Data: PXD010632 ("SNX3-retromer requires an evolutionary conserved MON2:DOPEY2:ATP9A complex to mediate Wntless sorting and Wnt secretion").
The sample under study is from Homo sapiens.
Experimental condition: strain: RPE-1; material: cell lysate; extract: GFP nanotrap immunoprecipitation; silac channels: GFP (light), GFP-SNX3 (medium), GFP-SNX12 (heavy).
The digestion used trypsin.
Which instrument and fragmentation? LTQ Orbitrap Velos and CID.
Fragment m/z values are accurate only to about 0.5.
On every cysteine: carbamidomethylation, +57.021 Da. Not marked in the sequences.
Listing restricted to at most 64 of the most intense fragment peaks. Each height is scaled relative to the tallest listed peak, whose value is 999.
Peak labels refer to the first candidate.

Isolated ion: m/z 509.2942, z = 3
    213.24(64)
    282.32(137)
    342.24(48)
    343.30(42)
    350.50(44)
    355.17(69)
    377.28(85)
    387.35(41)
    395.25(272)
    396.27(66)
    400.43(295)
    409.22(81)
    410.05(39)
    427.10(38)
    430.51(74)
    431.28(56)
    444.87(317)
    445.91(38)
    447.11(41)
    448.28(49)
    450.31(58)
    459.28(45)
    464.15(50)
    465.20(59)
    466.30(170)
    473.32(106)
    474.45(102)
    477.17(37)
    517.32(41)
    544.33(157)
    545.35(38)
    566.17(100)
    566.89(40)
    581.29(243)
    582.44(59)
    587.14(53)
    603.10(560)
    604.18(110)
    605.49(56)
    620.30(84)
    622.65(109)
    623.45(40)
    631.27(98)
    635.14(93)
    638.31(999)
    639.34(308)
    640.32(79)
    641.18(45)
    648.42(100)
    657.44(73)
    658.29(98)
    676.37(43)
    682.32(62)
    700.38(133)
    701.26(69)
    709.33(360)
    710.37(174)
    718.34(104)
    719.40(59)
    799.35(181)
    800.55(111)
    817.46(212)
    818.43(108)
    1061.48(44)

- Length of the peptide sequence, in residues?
  It has 15 residues.

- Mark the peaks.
  213.24: b2
355.17: y7^2
377.28: y3-H2O
395.25: y3
396.27: y3 13C
400.43: b8-H2O^2
409.22: b8^2
444.87: b9^2
466.30: y4
473.32: b10^2
544.33: b5
545.35: b5 13C
566.17: b12^2
581.29: y5
582.44: y5 13C
620.30: y6-H2O
622.65: b13^2
631.27: b6
638.31: y6
639.34: y6 13C
648.42: y13-H2O^2
657.44: y13^2
700.38: b7-H2O
701.26: b7-H2O 13C
709.33: y7
710.37: y7 13C
718.34: b7
719.40: b7 13C
817.46: b8
818.43: b8 13C

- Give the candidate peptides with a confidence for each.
  - VLAFLSSVAGDALTR(+6.02) | secure

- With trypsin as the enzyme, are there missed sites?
  Missed cleavages: none.

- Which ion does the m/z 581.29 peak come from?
  You are looking at y5 at m/z 581.29, which corresponds to the last 5 residues (DALTR), charge 1+.

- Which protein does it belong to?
  Stalled ribosome sensor GCN1 (GCN1, Q92616), residues 2093 to 2107.